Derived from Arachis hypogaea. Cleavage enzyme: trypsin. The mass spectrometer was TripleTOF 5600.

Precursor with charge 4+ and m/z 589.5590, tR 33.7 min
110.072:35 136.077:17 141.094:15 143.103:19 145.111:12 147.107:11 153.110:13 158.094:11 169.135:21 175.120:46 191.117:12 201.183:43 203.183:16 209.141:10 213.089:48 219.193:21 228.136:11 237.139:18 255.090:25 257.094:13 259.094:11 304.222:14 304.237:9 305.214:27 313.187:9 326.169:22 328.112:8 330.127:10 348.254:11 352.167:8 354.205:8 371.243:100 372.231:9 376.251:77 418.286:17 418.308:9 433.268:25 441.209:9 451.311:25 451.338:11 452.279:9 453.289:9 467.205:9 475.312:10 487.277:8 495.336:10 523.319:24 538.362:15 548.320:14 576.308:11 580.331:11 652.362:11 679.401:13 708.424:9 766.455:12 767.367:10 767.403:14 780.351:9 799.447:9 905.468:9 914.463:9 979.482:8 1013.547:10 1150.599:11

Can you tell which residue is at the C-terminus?
Arginine, symbol R.

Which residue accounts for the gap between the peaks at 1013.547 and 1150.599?
Here the gap is 137.052, a match for histidine (H) with its residue mass of 137.059.

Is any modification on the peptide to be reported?
Yes - an iTRAQ 8-plex tag on the N-terminus.

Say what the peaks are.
{"Imm-H": 110.072, "y1-NH3": 158.094, "y1": 175.120, "tag ion": 305.214, "a1": 348.254, "int(HVD)": 352.167, "y3": 371.243, "b1": 376.251, "a2": 495.336, "b2": 523.319, "b3": 652.362, "b4": 767.403, "y7": 799.447, "y8": 914.463, "b6": 979.482, "y9": 1013.547, "y10": 1150.599}

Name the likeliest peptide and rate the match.
[+304.2054]-AFEDPDIIHVDDVVDPVR
Est. probability: 99%

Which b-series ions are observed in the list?
b1, b2, b3, b4 and b6.

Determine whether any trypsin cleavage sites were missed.
None present.

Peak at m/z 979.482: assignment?
m/z 979.482 is b6: the first 6 residues (AFEDPD), charge 1+.